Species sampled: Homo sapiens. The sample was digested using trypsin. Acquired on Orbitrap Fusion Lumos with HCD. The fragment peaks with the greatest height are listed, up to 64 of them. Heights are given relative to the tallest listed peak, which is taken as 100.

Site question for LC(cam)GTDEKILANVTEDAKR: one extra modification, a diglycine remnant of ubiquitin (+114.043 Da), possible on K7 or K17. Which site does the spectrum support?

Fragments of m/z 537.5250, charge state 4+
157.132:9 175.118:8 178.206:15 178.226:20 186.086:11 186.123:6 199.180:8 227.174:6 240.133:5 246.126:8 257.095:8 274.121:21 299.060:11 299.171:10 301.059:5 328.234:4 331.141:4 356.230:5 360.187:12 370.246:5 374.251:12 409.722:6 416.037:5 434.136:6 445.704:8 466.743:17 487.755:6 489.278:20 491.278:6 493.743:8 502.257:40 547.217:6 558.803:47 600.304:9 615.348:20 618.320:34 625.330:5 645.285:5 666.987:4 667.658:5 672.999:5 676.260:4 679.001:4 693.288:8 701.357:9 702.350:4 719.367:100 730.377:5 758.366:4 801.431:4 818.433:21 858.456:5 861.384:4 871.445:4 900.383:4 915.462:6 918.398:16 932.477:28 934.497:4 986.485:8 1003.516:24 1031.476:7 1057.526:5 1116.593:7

The ions y9^2 at 502.257, y10^2 at 558.803 and y6 at 719.367 fit K7 and not K17. The modification lies on K7, hence LC(cam)GTDEK(gg)ILANVTEDAKR.

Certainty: 0.99
Assignments: y1 at 175.118, int. AN at 186.086, int. IL-CO at 199.180, int. IL at 227.174, a2 at 246.126, b2 at 274.121, int. LAN at 299.171, int. K(gg)I-CO at 328.234, b3 at 331.141, int. K(gg)I at 356.230, y6^2 at 360.187, y3 at 374.251, y7^2 at 409.722, int. C(cam)GTD at 434.136, y8^2 at 466.743, y4 at 489.278, y12^3 at 491.278, y9-NH3^2 at 493.743, y9^2 at 502.257, b5 at 547.217, y10^2 at 558.803, y5-H2O at 600.304, y11^2 at 615.348, y5 at 618.320, y16^3 at 625.330, b6 at 676.260, y6-H2O at 701.357, y6 at 719.367, y7 at 818.433, y14^2 at 858.456, b7-H2O at 900.383, b7 at 918.398, y8 at 932.477, y9-NH3 at 986.485, y9 at 1003.516, b8 at 1031.476, y10 at 1116.593